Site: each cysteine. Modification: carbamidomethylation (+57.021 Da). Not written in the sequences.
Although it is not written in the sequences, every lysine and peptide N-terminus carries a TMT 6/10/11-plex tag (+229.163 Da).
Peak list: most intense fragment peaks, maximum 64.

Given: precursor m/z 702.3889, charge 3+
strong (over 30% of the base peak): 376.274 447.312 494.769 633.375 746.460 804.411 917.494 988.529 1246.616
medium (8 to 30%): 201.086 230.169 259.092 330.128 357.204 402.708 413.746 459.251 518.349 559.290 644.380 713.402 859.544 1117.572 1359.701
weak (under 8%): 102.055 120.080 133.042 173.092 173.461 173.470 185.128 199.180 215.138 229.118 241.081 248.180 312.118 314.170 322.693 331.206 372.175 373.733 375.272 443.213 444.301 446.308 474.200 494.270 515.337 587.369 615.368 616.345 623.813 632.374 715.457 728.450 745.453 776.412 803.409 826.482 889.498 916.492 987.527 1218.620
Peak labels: 376.274 y1, 447.312 y2, 518.349 y3, 633.375 y4, 746.460 y5, 373.733 y5 2+, 859.544 y6, 444.301 b2, 515.337 b3, 644.380 b4, 804.411 b5, 917.494 b6, 988.529 b7, 1117.572 b8, 1246.616 b9, 1359.701 b10, 615.368 y4-H2O, 616.345 y4-NH3, 776.412 a5, 889.498 a6, 1218.620 a9, 173.092 internal-AE-CO, 185.128 internal-IA, 201.086 internal-AE, 229.118 internal-IN(deam), 241.081 internal-EE-H2O, 259.092 internal-EE, 312.118 internal-AEE-H2O, 314.170 internal-IAE, 330.128 internal-AEE, 372.175 internal-EEL, 443.213 internal-LAEE, 474.200 internal-IAEC, 102.055 Imm-E, 133.042 Imm-C(cam), 230.169 tag ion
Proposed peptides:
#1 TIAECLAEELIN(deam)AAK (99%)
Modifications: deamidation on N12; Elemental formula: C86[13C]8H159N19[15N]2O30S; Share of listed intensity explained: 77%; Cleavages seen: 13 of 14; Protein: 40S ribosomal protein s5-like protein (CTHT_0015350, G0S1Z0); Position in protein: 176-190; Measured neutral mass: 2104.145 Da

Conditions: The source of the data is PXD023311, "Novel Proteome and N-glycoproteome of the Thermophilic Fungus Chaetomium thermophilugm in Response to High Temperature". Biological source: Thermochaetoides thermophila. Sample conditions: strain: CGMCC 3.17990; material: mycelium; medium: CCM medium; time: 3 days growth; temperature: 30, 50 and 55 °C mixed in one TMT set; fraction: 10. The digestion used trypsin. Instrument and fragmentation method: Q Exactive Plus, HCD.